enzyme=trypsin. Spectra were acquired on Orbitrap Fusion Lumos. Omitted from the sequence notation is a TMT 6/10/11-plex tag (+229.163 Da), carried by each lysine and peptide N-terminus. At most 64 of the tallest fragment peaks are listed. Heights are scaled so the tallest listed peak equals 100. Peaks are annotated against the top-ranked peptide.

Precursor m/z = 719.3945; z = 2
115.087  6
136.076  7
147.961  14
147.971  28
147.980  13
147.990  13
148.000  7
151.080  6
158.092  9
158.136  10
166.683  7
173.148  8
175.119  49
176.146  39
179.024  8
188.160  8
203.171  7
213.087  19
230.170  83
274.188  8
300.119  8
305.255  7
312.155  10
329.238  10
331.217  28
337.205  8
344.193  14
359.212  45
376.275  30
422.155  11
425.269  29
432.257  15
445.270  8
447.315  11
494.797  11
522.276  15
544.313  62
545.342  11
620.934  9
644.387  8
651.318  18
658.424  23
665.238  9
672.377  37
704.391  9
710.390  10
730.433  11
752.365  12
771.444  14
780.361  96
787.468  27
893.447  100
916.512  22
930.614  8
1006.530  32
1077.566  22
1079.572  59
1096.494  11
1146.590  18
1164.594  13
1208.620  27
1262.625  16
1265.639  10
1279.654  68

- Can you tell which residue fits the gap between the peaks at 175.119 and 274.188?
  The distance between the peaks is 99.069, which fits the residue mass of valine (V), 99.068.

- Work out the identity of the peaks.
  175.119 y1, 274.188 y2, 432.257 y4, 545.342 y5, 658.424 y6, 787.468 y7, 916.512 y8, 1079.572 y9, 359.212 b1, 522.276 b2, 651.318 b3, 780.361 b4, 893.447 b5, 1006.530 b6, 1077.566 b7, 1164.594 b8, 158.092 y1-17, 344.193 y3-17, 1146.590 b8-18, 331.217 a1, 752.365 a4, 710.390 p-18^2, 422.155 YEE internal, 136.076 imm(Y), 230.170 tag ion

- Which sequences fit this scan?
  EYEELLASVR [high, 99%]